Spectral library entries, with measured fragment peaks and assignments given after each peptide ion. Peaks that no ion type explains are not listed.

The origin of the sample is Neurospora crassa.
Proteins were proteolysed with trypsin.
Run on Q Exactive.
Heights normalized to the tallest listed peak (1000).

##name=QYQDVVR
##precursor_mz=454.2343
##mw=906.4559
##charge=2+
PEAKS
101.072 253 = a1
112.087 44 = imm(R-NH3)
136.076 747 = imm(Y)
158.093 170 = y1-NH3
175.120 1000 = y1
257.162 217 = y2-NH3
264.134 54 = a2
274.119 107 = b2-H2O
274.188 241 = y2
275.103 98 = b2-NH3
373.257 355 = y3
445.230 173 = precursor-H2O++
488.283 395 = y4
517.202 103 = b4-H2O
598.334 45 = y5-H2O
599.320 240 = y5-NH3
616.346 280 = y5
779.401 49 = y6
Reliability: near certain

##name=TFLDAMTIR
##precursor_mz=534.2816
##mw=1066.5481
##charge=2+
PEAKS
112.088 31 = imm(R-NH3)
120.081 445 = imm(F)
158.093 67 = y1-NH3
175.120 387 = y1
187.144 37 = internal TI-CO
197.129 31 = internal TI-H2O
201.124 120 = internal LD-CO
215.139 41 = internal TI
221.129 1000 = a2
229.118 36 = internal LD
249.124 194 = b2
271.177 41 = y2-NH3
288.204 31 = y2
300.157 32 = internal LDA
372.225 26 = y3-NH3
389.254 36 = y3
520.294 60 = y4
591.330 399 = y5
706.357 323 = y6
819.444 360 = y7
Reliability: near certain

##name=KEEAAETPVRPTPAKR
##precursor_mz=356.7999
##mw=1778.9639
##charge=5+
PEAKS
101.108 32 = a1
102.056 260 = imm(E)
112.087 100 = imm(R-NH3)
157.109 33 = y1-H2O
158.093 32 = y1-NH3
169.134 134 = internal PV-CO
173.093 221 = internal EA-CO
175.119 525 = y1
185.092 198 = b3-H2O++
197.129 62 = internal PV
201.087 151 = internal EA
236.156 141 = y4++
240.134 224 = b2-H2O
258.145 142 = b2
303.214 86 = y2
335.210 146 = y6++
341.215 428 = y9+++
353.229 87 = internal PVR
369.179 125 = b3-H2O
374.254 130 = y3
387.187 232 = b3
413.259 161 = y7++
440.214 108 = b4-H2O
454.277 89 = y4-NH3
458.225 286 = b4
462.792 344 = y8++
471.306 355 = y4
502.805 80 = y9-NH3++
511.319 1000 = y9++
529.263 59 = b5
551.329 71 = internal PVRPT
561.844 195 = y10++
617.359 120 = y11-H2O++
626.362 97 = y11++
669.405 243 = y6
Reliability: near certain

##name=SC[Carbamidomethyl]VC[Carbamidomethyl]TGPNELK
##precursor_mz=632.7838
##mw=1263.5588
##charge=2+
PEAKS
129.103 371 = y1-H2O
130.087 218 = y1-NH3
133.044 94 = imm(C(cam))
147.113 222 = y1
212.104 102 = internal PN
220.075 172 = a2
232.112 154 = internal C[Carbamidomethyl]V-CO
248.070 1000 = b2
256.130 414 = internal TGP
260.106 53 = internal C[Carbamidomethyl]V
260.197 104 = y2
262.087 31 = internal C[Carbamidomethyl]T
269.124 26 = internal GPN
341.147 131 = internal PNE
347.139 153 = b3
371.231 53 = y3-H2O
600.334 380 = y5
657.357 395 = y6
740.396 31 = y7-H2O
758.408 456 = y7
901.411 109 = y8-NH3
918.436 390 = y8
1017.507 329 = y9
Reliability: near certain

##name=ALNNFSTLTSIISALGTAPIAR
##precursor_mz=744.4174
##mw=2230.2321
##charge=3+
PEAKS
120.081 192 = imm(F)
157.134 152 = a2
159.077 51 = internal SA
173.129 61 = internal SI-CO
175.120 172 = y1
183.114 67 = internal SI-H2O
183.150 57 = internal PI-CO
185.130 108 = b2
201.124 79 = internal SI
211.144 54 = internal PI
229.094 48 = internal NN
299.173 41 = b3
342.180 69 = internal LNN
395.211 59 = b4-H2O
439.269 129 = y4-NH3
456.294 258 = y4
527.334 156 = y5
560.285 97 = b5
628.387 183 = y6
667.392 117 = y7-H2O
685.402 1000 = y7
780.480 48 = y8-H2O
798.489 280 = y8
844.419 45 = b8-NH3
869.524 120 = y9
938.549 74 = y10-H2O
956.558 226 = y10
1069.640 70 = y11
Reliability: near certain